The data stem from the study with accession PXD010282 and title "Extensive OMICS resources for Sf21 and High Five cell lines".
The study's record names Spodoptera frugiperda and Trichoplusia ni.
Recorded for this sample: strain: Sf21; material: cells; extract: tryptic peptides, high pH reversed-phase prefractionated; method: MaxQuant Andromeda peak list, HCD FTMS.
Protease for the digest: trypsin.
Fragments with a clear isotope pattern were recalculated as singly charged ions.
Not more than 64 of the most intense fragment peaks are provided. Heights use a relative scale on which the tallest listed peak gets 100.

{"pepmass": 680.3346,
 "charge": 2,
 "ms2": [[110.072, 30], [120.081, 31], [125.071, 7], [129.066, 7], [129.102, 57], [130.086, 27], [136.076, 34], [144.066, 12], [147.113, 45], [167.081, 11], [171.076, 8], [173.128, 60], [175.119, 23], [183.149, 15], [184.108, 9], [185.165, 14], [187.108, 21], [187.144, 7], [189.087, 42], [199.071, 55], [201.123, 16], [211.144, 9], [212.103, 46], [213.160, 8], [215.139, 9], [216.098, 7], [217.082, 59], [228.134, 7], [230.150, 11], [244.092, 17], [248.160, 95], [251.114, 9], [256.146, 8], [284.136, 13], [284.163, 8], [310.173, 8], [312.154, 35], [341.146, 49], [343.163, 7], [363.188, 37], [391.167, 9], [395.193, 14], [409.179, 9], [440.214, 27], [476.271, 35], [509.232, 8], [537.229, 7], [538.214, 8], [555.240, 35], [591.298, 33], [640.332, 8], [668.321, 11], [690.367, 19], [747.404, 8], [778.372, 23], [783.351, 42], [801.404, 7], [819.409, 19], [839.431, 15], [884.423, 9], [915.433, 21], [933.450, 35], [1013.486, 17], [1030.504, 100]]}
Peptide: DTLPNEVDLN[Deamidated]TK
How sure: almost certain
Also possible: -
Calculated monoisotopic mass: 1358.6565 Da
Error: -1.4 ppm
Share of listed intensity explained: 67%
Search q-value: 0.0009
Neutral mass: 1358.655 Da
Stretches of unproven order: D1-T2
Labelled peaks: y1 +K at 147.113 | y2 +T at 248.160 | y3 +N[Deamidated] at 363.188 | y4 +L at 476.271 | y5 +D at 591.298 | y6 +V at 690.367 | y7 +E at 819.409 | y8 +N at 933.450 | y9 +P at 1030.504 | b2 +DT at 217.082 | y1-H2O at 129.102 | y1-NH3 at 130.086 | y2-H2O at 230.150 | y7-H2O at 801.404 | y8-H2O at 915.433 | y9-NH3 at 1013.486 | b2-H2O at 199.071 | b3-H2O at 312.154 | a2 at 189.087 | LP-CO internal at 183.149 | PN-CO internal at 184.108 | TL-CO internal at 187.144 | LP internal at 211.144 | PN internal at 212.103 | TL internal at 215.139 | NE-CO internal at 216.098 | NE internal at 244.092 | PNE internal at 341.146 | NEV internal at 343.163 | PNEV internal at 440.214 | PNEVD internal at 555.240 | PNEVDL internal at 668.321